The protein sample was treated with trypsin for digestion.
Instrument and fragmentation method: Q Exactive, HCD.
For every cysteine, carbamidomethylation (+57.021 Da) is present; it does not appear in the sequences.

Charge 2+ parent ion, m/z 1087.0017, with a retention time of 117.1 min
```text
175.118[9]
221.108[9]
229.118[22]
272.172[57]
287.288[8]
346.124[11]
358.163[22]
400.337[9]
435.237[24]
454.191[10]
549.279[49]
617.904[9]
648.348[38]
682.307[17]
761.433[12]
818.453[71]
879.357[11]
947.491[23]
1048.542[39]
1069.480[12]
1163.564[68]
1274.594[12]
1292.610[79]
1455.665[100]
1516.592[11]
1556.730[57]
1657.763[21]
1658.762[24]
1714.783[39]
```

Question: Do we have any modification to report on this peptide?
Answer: Nope.

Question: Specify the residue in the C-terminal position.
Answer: R (arginine).

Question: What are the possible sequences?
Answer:
1. LDETGTTYEDTEGLVNYPR, probability 0.99

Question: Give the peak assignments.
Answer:
175.12 → y1+
272.17 → y2+
435.24 → y3+
549.28 → y4+
648.35 → y5+
761.43 → y6+
818.45 → y7+
947.49 → y8+
1048.54 → y9+
1163.56 → y10+
1292.61 → y11+
1455.67 → y12+
1556.73 → y13+
1657.76 → y14+
1714.78 → y15+
229.12 → b2+
358.16 → b3+
1274.59 → y11-H2O+
346.12 → int. DET
1658.76 → y14+ iso1

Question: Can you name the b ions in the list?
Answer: b2 and b3.

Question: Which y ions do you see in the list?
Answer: y1, y2, y3, y4, y5, y6, y7, y8, y9, y10, y11, y12, y13, y14 and y15.

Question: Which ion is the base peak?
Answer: Ion: y12+. m/z: 1455.665. Corresponds to the last 12 residues (YEDTEGLVNYPR), charge 1+.

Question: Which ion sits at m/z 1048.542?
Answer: mz=1048.542; ion=y9+; description=the last 9 residues (TEGLVNYPR), charge 1+